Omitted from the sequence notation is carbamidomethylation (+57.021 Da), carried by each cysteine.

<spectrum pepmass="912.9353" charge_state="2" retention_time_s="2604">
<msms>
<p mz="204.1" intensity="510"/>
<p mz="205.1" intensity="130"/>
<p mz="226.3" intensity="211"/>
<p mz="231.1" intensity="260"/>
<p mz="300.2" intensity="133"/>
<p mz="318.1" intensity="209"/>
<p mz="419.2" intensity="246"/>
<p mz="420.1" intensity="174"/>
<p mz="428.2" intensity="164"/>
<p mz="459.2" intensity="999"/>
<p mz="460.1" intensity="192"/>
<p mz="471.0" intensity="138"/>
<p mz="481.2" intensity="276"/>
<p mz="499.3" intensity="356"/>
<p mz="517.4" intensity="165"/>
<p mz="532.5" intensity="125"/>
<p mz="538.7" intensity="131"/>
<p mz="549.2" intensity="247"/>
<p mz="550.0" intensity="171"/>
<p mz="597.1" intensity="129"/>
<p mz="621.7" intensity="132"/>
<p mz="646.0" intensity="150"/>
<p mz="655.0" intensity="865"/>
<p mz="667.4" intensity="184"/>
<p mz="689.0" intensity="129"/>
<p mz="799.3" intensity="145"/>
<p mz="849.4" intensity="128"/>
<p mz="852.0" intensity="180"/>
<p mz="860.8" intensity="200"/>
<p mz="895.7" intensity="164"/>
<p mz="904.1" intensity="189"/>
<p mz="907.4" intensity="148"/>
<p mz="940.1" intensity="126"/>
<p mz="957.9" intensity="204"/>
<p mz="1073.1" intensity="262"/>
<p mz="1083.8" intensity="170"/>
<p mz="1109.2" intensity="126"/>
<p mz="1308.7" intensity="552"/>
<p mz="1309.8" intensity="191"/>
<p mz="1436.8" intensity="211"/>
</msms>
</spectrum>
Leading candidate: TESAGAPQTYESAITNGK [90%]
PTMs: none
Chemical formula: C76H121N21O31
Matched intensity: 46%
Bonds covered: 6 of 17
Residues the ladder does not order: T1-E2, S3-A4, G5-A6, P7-A13, T15-N16, G17-K18
Ions assigned: 204.1: y2, 231.1: b2, 300.2: b3-H2O or y3-H2O, 318.1: y3 or b3, 419.2: y4, 428.2: b5-H2O, 499.3: b6-H2O, 517.4: b6, 532.5: y5, 646.0: y12-H2O++, 655.0: y12++, 904.1: precursor-H2O++, 1308.7: y12, 1309.8: y12 isotope, 1436.8: y14

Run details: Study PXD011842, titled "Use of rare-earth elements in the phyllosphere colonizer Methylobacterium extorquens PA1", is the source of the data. Taxonomy: Methylorubrum extorquens PA1. Cells lysed in 8 M urea by sonication, reduced with TCEP, alkylated with iodoacetamide, trypsin-digested, C18-desalted; nanoLC on a 50 cm EASY-Spray C18 column, Orbitrap Fusion DDA top-speed with HCD and ion-trap MS2. Recorded for this sample: strain: PA1; material: bacterial cells. The proteins underwent trypsin digestion. Mass spectrometer Orbitrap Fusion, fragmentation HCD. Expect fragment mass errors of up to 0.5 m/z.